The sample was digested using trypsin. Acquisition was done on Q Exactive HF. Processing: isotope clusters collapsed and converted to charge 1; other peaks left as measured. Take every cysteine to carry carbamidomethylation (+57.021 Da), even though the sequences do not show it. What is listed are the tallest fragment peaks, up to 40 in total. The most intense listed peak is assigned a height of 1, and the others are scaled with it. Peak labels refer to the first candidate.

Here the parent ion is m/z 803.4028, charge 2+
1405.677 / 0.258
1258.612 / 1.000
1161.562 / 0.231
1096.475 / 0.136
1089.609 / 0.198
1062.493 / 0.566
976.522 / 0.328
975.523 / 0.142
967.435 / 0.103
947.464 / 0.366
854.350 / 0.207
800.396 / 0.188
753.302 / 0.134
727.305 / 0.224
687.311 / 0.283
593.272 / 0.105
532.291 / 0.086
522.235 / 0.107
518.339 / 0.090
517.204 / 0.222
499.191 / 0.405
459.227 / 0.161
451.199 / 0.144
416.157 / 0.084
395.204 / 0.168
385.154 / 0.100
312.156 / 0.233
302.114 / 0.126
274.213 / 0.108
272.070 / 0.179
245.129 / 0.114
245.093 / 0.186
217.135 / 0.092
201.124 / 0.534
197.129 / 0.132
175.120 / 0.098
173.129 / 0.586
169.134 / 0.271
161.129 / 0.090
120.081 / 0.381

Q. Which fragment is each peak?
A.
175.120 y1
395.204 y3
687.311 y5
800.396 y6
947.464 y7
1062.493 y8
1161.562 y9
1258.612 y10
1405.677 y11
201.124 b2
173.129 a2
169.134 int PV-CO
197.129 int PV
217.135 int FP-CO
245.129 int FP
312.156 int PVD
459.227 int FPVD
120.081 Imm-F

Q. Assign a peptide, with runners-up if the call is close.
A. TVFPVDFIYEGYR
ID confidence: secure, 99%

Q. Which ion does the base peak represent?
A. Identity of m/z 1258.612: y10 - the last 10 residues (PVDFIYEGYR), charge 1+.

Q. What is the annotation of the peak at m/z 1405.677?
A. The signal at m/z 1405.677 corresponds to y11, namely the last 11 residues (FPVDFIYEGYR), charge 1+.